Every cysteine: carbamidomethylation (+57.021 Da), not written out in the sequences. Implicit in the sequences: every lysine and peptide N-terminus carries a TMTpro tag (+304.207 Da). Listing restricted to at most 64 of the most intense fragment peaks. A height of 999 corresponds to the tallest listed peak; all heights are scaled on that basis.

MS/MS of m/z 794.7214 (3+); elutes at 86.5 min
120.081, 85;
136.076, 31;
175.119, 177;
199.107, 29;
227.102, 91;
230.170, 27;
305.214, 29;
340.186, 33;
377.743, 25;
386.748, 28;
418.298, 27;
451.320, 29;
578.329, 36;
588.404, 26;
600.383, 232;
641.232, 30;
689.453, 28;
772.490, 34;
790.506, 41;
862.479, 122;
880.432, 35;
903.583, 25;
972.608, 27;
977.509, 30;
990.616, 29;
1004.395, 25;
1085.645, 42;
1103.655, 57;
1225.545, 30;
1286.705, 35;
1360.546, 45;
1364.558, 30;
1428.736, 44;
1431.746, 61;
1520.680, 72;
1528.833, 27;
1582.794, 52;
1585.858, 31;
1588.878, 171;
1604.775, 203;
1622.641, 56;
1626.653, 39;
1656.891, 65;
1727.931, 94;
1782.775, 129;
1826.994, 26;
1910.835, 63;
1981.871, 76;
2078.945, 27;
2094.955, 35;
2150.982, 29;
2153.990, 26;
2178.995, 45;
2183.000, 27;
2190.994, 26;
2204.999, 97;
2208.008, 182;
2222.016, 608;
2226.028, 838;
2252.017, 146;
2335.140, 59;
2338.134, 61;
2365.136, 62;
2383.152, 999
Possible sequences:
1. STNGDTFLGGEDFDQALLR with a sodium ion in place of a proton (+21.982 Da) (unlocalised) (low)
Peaks accounted for: y5 = 600.383, y1 = 175.119, b14 = 1782.775, y7 = 862.479, imm. F = 120.081, b16 = 1981.871, b12 = 1520.680, b15 = 1910.835, b6 = 880.432, b17 = 2094.955, y11-NH3 = 1225.545, y8 = 977.509, intact tag = 305.214, b18-NH3 = 2190.994

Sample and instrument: The biological material was derived from Rattus norvegicus. The peptides result from digestion with trypsin. The data come from Q Exactive HF.